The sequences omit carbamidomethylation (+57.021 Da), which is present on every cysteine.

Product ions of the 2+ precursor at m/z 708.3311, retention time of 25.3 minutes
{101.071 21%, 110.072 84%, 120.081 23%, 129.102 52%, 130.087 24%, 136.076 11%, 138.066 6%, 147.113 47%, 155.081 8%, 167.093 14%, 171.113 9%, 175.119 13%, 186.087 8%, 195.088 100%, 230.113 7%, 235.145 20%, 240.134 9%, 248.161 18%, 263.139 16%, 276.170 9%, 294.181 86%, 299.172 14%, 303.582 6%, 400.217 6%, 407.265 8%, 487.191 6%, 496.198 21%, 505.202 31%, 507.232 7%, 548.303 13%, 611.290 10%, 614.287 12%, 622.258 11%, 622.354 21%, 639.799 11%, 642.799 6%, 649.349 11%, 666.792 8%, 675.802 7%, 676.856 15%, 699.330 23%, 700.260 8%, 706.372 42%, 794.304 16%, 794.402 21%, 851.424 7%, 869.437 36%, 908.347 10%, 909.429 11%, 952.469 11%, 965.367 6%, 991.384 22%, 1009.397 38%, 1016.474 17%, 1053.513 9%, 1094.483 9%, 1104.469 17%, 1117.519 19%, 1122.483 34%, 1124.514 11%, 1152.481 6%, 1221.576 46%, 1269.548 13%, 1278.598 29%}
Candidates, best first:
  HGPSQDGDNTIFK (very high, 99%)
Elemental formula: C60H90N18O22
Mass error: -0.0 ppm
Share of listed intensity explained: 70%
Bond coverage: 10 of 12
From protein: Interferon regulatory factor 5 (Irf5, P56477)
Organism: Mus musculus
Neutral mass: 1414.648 Da
Stretches of unproven order: S4-Q5, G7-D8
Explained peaks:
b2	195.088
y2	294.181
imm(H)	110.072
y1-H2O	129.102
y1	147.113
y11	1221.576
b10	1009.397
b11	1122.483
b10 2+	505.202
y12	1278.598
y1-NH3	130.087
imm(F)	120.081
precursor-H2O 2+	699.330
b10-H2O	991.384
imm(Q)	101.071
y5	622.354
b10-H2O 2+	496.198
y7	794.402
b11-H2O	1104.469
b8	794.304
a2	167.093
b12	1269.548
y10	1124.514
y12 2+	639.799
b6	622.258
y8	909.429
b9	908.347
y11 2+	611.290
y2-H2O	276.170
a11	1094.483
y3	407.265
internal GP	155.081
b5	507.232
Another precursor seems to contribute: IGQTM[+15.9949]YGTGSGVTK [z=2] - b2 171.113, y2 248.161, b3 299.172, b4 400.217, y6 548.303, y7 649.349, y8 706.372, y9 869.437, y10 1016.474, y11 1117.519

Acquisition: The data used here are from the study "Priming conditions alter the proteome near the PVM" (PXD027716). Sample organism: Mus musculus. The sample: strain: T. gondii ME49 expressing GFP and luciferase; material: bone marrow-derived dendritic cells; treatment: Toxoplasma gondii infection; time: 2 h post-infection. The protease here was trypsin. Measured on Q Exactive HF (HCD).